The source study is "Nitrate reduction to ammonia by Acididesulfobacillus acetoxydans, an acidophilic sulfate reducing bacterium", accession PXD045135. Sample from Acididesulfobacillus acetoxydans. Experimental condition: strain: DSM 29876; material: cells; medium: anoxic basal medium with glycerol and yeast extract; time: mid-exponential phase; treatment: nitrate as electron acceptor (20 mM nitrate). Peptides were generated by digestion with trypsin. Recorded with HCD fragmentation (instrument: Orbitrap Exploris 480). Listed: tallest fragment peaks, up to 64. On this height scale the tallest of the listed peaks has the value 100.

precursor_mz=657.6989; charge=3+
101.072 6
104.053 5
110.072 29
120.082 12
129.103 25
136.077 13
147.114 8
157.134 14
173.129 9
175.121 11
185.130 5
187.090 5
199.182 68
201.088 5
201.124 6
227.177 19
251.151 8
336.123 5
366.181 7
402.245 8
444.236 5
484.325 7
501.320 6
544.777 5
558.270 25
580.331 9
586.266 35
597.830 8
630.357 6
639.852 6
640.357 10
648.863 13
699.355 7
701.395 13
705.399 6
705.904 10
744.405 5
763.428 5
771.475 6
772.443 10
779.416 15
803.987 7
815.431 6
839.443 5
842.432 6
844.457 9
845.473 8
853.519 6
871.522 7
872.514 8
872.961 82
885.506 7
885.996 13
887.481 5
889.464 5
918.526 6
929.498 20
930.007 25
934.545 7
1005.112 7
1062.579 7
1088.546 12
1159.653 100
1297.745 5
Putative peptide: IIGYDLHPQYSVTPLVR
Estimated probability: 0.99
Not ruled out: none
Elemental formula: C92H143N23O25
Monoisotopic mass: 1970.0625 Da
Mass error: +6.2 ppm
Share of listed intensity explained: 58%
Bonds covered: 11 of 16
Protein: Carbamoyltransferase (DEACI_1593, A0A8S0W3G1)
Protein positions: 460-476
Organism: Acididesulfobacillus acetoxydans
Neutral mass: 1970.075 Da
Peak labels: 101.072 -> imm Q, 110.072 -> imm H, 136.077 -> imm Y, 173.129 -> internal VT-CO, 175.121 -> y1, 199.182 -> a2, 201.124 -> internal VT, 227.177 -> b2, 251.151 -> internal LH, 336.123 -> internal GYD, 366.181 -> internal DLH, 484.325 -> y4, 580.331 -> y10^2+, 639.852 -> y11-H2O^2+, 640.357 -> y11-NH3^2+, 648.863 -> y11^2+, 705.399 -> y12^2+, 771.475 -> y7, 844.457 -> y14^2+, 872.961 -> y15^2+, 929.498 -> y16^2+, 930.007 -> y16^2+ isotope, 934.545 -> y8, 1062.579 -> y9, 1159.653 -> y10